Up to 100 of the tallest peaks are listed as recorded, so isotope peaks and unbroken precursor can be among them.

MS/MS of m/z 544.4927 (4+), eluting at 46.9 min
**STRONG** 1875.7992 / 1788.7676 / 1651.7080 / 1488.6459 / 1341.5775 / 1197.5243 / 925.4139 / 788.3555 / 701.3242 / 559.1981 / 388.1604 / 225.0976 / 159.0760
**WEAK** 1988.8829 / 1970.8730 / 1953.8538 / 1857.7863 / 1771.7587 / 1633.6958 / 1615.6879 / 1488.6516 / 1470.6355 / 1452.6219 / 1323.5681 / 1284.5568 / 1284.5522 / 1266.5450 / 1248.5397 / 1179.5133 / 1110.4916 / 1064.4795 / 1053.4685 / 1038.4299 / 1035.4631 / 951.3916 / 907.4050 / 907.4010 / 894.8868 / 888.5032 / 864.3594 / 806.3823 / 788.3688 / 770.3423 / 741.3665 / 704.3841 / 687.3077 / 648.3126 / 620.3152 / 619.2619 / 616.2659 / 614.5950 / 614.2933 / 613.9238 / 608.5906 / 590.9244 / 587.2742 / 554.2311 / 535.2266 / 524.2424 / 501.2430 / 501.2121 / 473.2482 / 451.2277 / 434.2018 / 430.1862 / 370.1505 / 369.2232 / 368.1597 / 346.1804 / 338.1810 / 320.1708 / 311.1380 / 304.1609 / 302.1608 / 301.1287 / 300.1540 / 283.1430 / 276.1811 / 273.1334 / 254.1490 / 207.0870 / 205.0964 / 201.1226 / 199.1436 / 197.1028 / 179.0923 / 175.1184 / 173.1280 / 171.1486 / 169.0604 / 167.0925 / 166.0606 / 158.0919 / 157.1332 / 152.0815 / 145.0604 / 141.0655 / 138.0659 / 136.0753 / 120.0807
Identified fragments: 175.1184 y1; 304.1609 y2; 451.2277 y3; 614.2933 y4; 701.3242 y5; 788.3555 y6; 925.4139 y7; 1053.4685 y8; 1110.4916 y9; 1197.5243 y10; 1284.5568 y11; 1341.5775 y12; 1488.6516 y13; 1651.7080 y14; 1788.7676 y15; 894.8868 y15²⁺; 1875.7992 y16; 1988.8829 y17; 300.1540 b3; 524.2424 b5; 687.3077 b6; 158.0919 y1-NH3; 434.2018 y3-NH3; 770.3423 y6-H2O; 907.4050 y7-H2O; 1035.4631 y8-H2O; 1179.5133 y10-H2O; 1266.5450 y11-H2O; 1323.5681 y12-H2O; 1470.6355 y13-H2O; 1633.6958 y14-H2O; 1857.7863 y16-H2O; 1970.8730 y17-H2O; 169.0604 b2-H2O; 159.0760 a2; 145.0604 internal-GS; 173.1280 internal-LS-CO; 197.1028 internal-SH-CO; 201.1226 internal-LS; 205.0964 internal-FG; 207.0870 internal-SH-H2O; 225.0976 internal-SH; 273.1334 internal-HY-CO; 283.1430 internal-YF-CO; 301.1287 internal-HY; 311.1380 internal-YF; 320.1708 internal-LSH-H2O; 338.1810 internal-LSH; 368.1597 internal-YFG; 370.1505 internal-SHY-H2O; 388.1604 internal-SHY; 501.2430 internal-LSHY; 535.2266 internal-SHYF; 120.0807 imm F; 136.0753 imm Y
ID: DALSHYFGSSGQHSSYFER - confident
Elemental formula: C96H131N27O32
Calculated monoisotopic mass: 2173.9453 Da
Precursor mass error: -1.7 ppm
Intensity explained: 75%
From protein: Signal transduction protein TRAP (traP, Q7A2Q4)
Location: 142-160
Residues whose order the peaks leave open: D1-A2

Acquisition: Sample origin: Staphylococcus aureus. The study asks how host-mediated stress (acidic pH, neutrophils, murine abscesses) and antibiotic treatment promote antibiotic-tolerant persisters in Staphylococcus aureus. Proteomics of insoluble protein fractions was used to link protein aggregation with dormancy and regrowth. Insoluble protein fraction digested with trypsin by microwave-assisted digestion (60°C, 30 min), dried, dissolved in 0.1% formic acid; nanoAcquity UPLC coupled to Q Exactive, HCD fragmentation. Conditions of this sample: extract: insoluble protein fraction, trypsin digest. Proteins were subjected to digestion with trypsin. Instrument of acquisition: Q Exactive.